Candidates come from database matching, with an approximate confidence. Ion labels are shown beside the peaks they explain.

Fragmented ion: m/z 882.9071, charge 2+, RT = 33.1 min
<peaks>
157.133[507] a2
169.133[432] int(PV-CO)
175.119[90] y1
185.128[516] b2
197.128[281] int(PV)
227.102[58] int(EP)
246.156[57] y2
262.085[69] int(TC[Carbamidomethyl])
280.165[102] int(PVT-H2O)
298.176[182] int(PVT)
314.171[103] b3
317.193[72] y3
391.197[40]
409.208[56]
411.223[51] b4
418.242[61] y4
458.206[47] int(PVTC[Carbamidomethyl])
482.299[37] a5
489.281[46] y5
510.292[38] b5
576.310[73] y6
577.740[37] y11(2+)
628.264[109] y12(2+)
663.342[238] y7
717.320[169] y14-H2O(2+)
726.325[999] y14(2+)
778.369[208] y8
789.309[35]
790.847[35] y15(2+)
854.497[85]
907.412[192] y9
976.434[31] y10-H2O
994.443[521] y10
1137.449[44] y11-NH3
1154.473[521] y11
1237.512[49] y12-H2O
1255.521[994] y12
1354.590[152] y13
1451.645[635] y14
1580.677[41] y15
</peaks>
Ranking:
  ALEPVTC[Carbamidomethyl]SEDSSATAAR | 99%
PTMs: carbamidomethylation on C7 | Molecular formula: C70H117N21O30S | Theoretical neutral mass: 1763.7996 Da | Error: +0.0 ppm | Share of listed intensity explained: 97% | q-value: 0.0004 | From protein: Cystatin fetuin-A-type domain-containing protein (ahsg1, A0A8P4FWC9) | Position in protein: 22-38 | Precursor neutral mass: 1763.800 Da | Residues the ladder does not order: A1-L2

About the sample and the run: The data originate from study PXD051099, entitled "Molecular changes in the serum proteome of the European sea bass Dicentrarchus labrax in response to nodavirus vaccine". The analysed material came from Dicentrarchus labrax. Enzyme used for proteolysis: trypsin. Mass spectrometer: Orbitrap Exploris 480.